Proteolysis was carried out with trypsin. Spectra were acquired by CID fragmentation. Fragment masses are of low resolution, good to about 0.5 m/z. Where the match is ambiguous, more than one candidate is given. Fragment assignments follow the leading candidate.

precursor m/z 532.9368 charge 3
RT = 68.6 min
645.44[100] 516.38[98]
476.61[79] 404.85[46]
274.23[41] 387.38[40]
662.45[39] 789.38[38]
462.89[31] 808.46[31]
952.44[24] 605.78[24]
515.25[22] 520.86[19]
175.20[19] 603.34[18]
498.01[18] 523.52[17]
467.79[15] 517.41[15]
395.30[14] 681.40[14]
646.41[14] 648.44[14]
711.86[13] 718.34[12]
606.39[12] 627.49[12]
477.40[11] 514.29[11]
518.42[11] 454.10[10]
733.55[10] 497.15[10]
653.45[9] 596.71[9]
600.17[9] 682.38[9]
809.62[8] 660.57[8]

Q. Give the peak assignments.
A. 175.20 y1 +R, 274.23 y2 +V, 387.38 y3 +L, 516.38 y4 +E, 645.44 y5 +E, 808.46 y6 +Y, 404.85 y6²⁺, 498.01 y8²⁺ +DA, 733.55 y12²⁺, 603.34 b5, 718.34 b6 +D, 789.38 b7 +A, 395.30 b7²⁺, 952.44 b8 +Y, 476.61 b8²⁺, 605.78 b10²⁺ +EE, 662.45 b11²⁺ +L, 711.86 b12²⁺ +V, 467.79 b8-H2O²⁺, 653.45 b11-H2O²⁺, 517.41 y4 isotope, 646.41 y5 isotope, 809.62 y6 isotope

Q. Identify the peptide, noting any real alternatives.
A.
1. MKTLEDAYEELVR (prob. 99%)

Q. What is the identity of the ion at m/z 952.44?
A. mz=952.44; ion=b8; description=the first 8 residues (MKTLEDAY), charge 1+